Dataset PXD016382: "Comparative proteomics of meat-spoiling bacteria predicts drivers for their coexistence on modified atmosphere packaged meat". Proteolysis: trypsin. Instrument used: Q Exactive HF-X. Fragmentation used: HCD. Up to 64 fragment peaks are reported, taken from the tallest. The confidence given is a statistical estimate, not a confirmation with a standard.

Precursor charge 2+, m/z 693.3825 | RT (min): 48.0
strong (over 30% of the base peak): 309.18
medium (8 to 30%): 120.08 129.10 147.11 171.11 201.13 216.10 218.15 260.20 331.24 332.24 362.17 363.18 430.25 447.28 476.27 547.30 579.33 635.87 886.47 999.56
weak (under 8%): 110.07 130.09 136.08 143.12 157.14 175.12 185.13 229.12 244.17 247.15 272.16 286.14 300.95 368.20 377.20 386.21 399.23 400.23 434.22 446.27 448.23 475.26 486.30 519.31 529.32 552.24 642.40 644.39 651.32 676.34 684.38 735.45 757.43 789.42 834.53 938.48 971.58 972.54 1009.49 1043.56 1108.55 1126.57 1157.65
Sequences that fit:
* DIGEHVQFTVLK [almost certain, 99%]
Modified residues: none | Molecular formula: C63H100N16O19 | Precursor mass error: +11.1 ppm | Matched intensity: 29% | Cleavages seen: 7 of 11 | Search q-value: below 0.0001 | Precursor neutral mass: 1384.750 Da
Peak assignments:
* 120.08 = F immonium
* 147.11 = y1
* 129.10 = y1-H2O
* 201.13 = a2
* 260.20 = y2
* 579.33 = y10^2
* 635.87 = y11^2
* 130.09 = y1-NH3
* 229.12 = b2
* 486.30 = y8^2
* 971.58 = y8
* 651.32 = b6
* 1108.55 = b10-H2O
* 1009.49 = b9-H2O
* 735.45 = y6
* 1157.65 = y10
* 1126.57 = b10
* 286.14 = b3
* 110.07 = H immonium
* 684.38 = p-H2O^2